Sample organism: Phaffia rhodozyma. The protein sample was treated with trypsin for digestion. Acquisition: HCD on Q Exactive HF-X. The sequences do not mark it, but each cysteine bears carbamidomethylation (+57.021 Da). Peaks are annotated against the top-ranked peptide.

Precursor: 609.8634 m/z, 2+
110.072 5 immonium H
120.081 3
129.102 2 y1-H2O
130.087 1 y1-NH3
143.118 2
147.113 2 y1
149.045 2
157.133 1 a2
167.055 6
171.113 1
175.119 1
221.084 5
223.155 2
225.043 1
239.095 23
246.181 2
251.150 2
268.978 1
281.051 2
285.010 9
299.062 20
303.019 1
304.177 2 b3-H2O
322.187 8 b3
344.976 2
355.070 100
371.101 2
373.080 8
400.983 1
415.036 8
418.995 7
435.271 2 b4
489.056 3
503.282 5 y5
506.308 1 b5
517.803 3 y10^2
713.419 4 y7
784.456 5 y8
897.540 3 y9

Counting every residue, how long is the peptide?
It has 12 residues.

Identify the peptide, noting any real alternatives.
ALHIAPLPSTAK
Certainty: very strong
Lower-ranked matches: nothing close

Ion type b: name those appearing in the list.
b3, b4 and b5.

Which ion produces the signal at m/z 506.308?
m/z: 506.308 | Ion: b5 | Description: the first 5 residues (ALHIA), charge 1+

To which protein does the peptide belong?
Clavaminate synthase-like protein (A0A0F7SP63), residues 294 to 305; it is shared, with other genes numbering 1.